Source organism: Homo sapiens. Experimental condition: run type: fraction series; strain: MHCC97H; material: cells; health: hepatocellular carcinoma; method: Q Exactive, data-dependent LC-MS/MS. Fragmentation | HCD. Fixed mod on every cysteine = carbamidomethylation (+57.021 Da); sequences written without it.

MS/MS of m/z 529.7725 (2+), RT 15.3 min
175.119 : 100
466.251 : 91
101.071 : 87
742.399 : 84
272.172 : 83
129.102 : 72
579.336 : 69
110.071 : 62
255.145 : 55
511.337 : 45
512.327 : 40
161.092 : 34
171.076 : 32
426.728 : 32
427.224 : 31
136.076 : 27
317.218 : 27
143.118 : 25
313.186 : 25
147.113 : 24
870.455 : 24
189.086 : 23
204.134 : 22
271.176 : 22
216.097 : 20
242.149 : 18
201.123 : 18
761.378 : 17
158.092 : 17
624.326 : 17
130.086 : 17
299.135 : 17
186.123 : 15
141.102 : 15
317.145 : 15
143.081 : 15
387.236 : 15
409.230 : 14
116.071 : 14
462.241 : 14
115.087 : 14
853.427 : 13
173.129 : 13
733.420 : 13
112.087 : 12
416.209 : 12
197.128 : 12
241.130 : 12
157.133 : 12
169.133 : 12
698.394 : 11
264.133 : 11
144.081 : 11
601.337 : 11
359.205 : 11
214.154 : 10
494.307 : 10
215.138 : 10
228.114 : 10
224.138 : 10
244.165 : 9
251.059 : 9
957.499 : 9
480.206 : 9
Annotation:
- 175.119: y1
- 272.172: y2
- 409.230: y3
- 466.251: y4
- 579.336: y5
- 742.399: y6
- 870.455: y7
- 189.086: b2
- 317.145: b3
- 480.206: b4
- 158.092: y1-NH3
- 255.145: y2-NH3
- 853.427: y7-NH3
- 171.076: b2-H2O
- 299.135: b3-H2O
- 161.092: a2
- 216.097: SQ internal
- 101.071: Imm-Q
- 110.071: Imm-H
- 112.087: Imm-R-NH3
- 136.076: Imm-Y
Top hit: TSQYLGHPR (99%)
Calculated mass: 1057.5305 Da
Mass error: -0.0 ppm
Neutral mass: 1057.530 Da
Residues the ladder does not order: T1-S2